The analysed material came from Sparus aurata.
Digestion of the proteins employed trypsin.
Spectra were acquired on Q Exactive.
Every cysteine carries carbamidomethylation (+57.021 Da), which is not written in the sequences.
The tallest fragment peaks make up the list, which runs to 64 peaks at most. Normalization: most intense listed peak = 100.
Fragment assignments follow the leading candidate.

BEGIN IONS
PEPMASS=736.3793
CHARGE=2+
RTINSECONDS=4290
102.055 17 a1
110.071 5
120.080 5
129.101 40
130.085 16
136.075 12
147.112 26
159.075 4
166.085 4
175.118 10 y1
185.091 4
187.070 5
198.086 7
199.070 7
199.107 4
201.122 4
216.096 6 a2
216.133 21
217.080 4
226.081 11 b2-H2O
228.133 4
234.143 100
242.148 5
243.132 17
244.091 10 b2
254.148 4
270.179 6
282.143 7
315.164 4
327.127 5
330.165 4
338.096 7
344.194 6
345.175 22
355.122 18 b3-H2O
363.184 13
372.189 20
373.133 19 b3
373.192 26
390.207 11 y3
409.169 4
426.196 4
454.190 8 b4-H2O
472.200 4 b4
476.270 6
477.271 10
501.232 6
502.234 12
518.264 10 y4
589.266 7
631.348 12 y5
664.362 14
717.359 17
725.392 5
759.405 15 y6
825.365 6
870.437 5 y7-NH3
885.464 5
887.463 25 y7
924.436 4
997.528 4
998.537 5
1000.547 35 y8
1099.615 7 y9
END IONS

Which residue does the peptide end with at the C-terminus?
Arginine, symbol R.

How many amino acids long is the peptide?
12 residues in total.

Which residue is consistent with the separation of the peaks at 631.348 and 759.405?
The spacing of 128.057 matches glutamine (Q), whose residue mass is 128.059.

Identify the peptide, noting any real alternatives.
ENEVLQQLQSQR
Probability: 0.99

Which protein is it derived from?
Epidermal growth factor receptor pathway substrate 15 (EPS15, A0A671VFY9), residues 433 to 444.